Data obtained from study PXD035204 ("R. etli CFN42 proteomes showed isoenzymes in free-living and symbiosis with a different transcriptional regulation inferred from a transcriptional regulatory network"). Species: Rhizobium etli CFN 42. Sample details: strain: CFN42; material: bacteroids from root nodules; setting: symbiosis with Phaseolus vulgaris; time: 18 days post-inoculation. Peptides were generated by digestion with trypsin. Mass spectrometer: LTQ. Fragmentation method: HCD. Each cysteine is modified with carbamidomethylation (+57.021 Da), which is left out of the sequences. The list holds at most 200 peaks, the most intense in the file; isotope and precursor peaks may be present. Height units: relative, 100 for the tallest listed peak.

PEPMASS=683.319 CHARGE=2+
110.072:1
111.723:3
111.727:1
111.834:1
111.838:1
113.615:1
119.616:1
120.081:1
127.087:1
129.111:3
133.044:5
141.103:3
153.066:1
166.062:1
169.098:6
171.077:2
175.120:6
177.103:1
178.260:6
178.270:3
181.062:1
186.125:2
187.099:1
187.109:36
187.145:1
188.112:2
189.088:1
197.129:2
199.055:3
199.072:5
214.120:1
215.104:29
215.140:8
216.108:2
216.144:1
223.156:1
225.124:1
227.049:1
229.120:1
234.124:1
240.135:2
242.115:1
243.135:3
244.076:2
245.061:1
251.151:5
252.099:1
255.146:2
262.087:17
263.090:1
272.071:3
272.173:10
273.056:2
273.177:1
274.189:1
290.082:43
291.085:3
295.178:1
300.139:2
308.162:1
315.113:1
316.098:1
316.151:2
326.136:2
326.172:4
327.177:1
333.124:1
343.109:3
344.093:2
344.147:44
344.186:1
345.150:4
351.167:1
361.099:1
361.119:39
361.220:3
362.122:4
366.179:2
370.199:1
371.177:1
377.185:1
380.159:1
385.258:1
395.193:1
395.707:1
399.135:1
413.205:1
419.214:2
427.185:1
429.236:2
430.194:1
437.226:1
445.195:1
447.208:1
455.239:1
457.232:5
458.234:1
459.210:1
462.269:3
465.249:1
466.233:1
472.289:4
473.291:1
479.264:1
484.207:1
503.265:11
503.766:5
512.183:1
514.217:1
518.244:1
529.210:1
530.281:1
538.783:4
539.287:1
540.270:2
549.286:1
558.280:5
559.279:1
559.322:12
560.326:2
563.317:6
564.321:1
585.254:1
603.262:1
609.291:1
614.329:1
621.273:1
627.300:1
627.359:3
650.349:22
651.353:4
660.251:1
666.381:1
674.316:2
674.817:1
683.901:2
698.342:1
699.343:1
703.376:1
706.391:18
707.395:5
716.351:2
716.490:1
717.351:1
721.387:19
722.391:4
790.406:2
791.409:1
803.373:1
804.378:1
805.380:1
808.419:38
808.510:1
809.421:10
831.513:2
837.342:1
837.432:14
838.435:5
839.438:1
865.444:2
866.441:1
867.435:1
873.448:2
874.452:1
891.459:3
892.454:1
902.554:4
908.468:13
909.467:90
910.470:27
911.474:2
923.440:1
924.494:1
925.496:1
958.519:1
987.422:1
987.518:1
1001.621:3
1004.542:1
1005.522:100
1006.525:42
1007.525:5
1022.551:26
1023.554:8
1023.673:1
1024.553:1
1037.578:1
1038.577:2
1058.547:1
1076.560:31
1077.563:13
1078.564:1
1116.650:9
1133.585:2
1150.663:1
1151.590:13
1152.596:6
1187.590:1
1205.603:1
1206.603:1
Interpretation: CEAPAMFSSIPR
Match confidence: 0.99
PTMs: only the fixed ones; Calculated mass: 1364.6217 Da; Intensity explained: 44%; Backbone bonds with an ion: 11 of 11; Source protein: Cytochrome P450 monooxygenase protein (RHE_PD00251, Q8KLD8); Taxon: Rhizobium etli; Neutral mass: 1364.623 Da; Residues whose order the peaks leave open: none
Annotated peaks: y1 (175.12), y2 (272.17), y3 (385.26), y4 (472.29), y5 (559.32), y6 (706.39), y7 (837.43), y8 (908.47), y9 (1005.52), y9(2+) (503.27), y10 (1076.56), y10(2+) (538.78), y11 (1205.60), b2 (290.08), b3 (361.12), b5 (529.21), b6 (660.25), y2-NH3 (255.15), y9-H2O (987.52), y10-H2O (1058.55), y11-H2O (1187.59), b2-H2O (272.07), b3-H2O (343.11), a1 (133.04), a2 (262.09), a3 (333.12), precursor-H2O(2+) (674.32), internal-AP-CO (141.10), internal-AP (169.10), internal-APA (240.14), internal-PAM (300.14), internal-APAM (371.18), internal-PAMF (447.21), internal-PAMFSS (621.27), Imm-F (120.08), a2 iso1 (263.09), y2 iso1 (273.18), b2 iso1 (291.09), b3 iso1 (362.12), y4 iso1 (473.29), y9(2+) iso1 (503.77), y10(2+) iso1 (539.29), y5 iso1 (560.33), precursor-H2O(2+) iso1 (674.82), y6 iso1 (707.40), y7 iso1 (838.44), y7 iso2 (839.44), y9 iso1 (1006.53), y9 iso2 (1007.53), y10 iso1 (1077.56), y10 iso2 (1078.56), y11 iso1 (1206.60)
Further peaks fit a co-eluting peptide: DVEITSASTTSVR (2+), giving b2 (215.10), y2 (274.19), b3 (344.15), y3 (361.22), b4 (457.23), y4 (462.27), b5 (558.28), y5 (563.32), y6 (650.35), b7 (716.35), y7 (721.39), y8 (808.42), y9 (909.47), y10 (1022.55), y11 (1151.59)